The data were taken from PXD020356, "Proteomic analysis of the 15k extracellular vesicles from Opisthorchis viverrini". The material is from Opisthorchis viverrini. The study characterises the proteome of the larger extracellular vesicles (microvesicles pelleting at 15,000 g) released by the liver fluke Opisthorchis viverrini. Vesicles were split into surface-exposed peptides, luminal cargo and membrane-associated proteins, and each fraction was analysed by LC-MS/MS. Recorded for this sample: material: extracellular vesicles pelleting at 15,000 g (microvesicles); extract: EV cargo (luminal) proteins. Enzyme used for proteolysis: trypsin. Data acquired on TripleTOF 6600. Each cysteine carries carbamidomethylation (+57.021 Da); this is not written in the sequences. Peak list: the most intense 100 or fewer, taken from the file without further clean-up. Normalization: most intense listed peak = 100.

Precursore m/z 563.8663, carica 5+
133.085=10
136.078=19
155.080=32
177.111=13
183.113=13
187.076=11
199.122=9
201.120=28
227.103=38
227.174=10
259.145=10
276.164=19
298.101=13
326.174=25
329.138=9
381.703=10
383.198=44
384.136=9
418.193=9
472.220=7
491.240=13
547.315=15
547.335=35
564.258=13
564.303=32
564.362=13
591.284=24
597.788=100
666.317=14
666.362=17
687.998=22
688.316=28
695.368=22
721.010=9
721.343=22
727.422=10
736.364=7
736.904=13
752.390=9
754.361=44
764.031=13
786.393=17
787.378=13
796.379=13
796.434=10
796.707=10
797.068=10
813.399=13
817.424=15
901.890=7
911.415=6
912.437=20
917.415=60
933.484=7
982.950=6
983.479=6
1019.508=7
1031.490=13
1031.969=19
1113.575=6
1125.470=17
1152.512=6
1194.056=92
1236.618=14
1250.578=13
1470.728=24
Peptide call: EADIPEVPKDDRPAMPHYYWETR
How sure: 90%
Chemical formula: C126H183N33O39S
Monoisotopic mass: 2814.3072 Da
Precursor mass error: -4.3 ppm
Intensity explained: 32%
Bond coverage: 9 of 22
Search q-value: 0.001
Source protein: Peptidase M60 domain-containing protein (X801_06948, A0A1S8WRW9)
Measured neutral mass: 2814.295 Da
Stretches of unproven order: E1-I4, K9-H17, W20-E21, T22-R23
Fragment ions: y2 at 276.16 | y4 at 591.28 | y6 at 917.42 | y15++ at 982.95 | y17+++ at 721.01 | y18+++ at 764.03 | y19++ at 1194.06 | y19+++ at 796.38 | b7 at 754.36 | b18++ at 1031.49 | b18+++ at 688.00 | y2-NH3 at 259.15 | b3-H2O at 298.10 | b7-H2O at 736.36 | Imm-Y at 136.08 | y17+++ isotope at 721.34 | y19+++ isotope at 796.71